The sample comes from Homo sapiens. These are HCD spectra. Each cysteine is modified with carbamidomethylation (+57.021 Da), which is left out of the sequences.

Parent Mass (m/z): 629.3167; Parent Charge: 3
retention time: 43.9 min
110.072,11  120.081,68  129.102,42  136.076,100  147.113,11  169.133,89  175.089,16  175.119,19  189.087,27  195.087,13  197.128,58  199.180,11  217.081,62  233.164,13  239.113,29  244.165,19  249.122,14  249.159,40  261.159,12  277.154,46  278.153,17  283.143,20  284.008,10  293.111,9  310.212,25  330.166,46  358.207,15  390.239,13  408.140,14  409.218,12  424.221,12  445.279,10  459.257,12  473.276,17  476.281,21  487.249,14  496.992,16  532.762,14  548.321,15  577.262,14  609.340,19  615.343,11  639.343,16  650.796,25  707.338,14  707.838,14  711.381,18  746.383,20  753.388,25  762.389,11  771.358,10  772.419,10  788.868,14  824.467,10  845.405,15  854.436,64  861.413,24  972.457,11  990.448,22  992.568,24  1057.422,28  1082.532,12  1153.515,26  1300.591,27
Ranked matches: {"PVLYLFYEDMKENPK": "99%"}
Modifications: none; Theoretical neutral mass: 1884.9332 Da; Cleavages seen: 13 of 14; Precursor neutral mass: 1884.928 Da; Order not shown by the fragments: P1-V2
Fragment matches: 120.08: F immonium, 129.10: y1-H2O, 136.08: Y immonium, 147.11: y1, 169.13: a2, 197.13: b2, 233.16: internal LF-CO, 244.17: y2, 249.16: internal LY-CO, 261.16: internal LF, 277.15: internal LY, 293.11: internal YE, 310.21: b3, 358.21: y3, 390.24: internal LYL, 408.14: internal YED, 424.22: internal YLF, 445.28: a4, 473.28: b4, 487.25: y4, 577.26: y9(2+), 615.34: y5, 650.80: y10(2+), 707.34: y11(2+), 707.84: y11(2+) iso1, 746.38: y6, 788.87: y12(2+), 845.41: y13(2+), 861.41: y7, 990.45: y8, 1153.52: y9, 1300.59: y10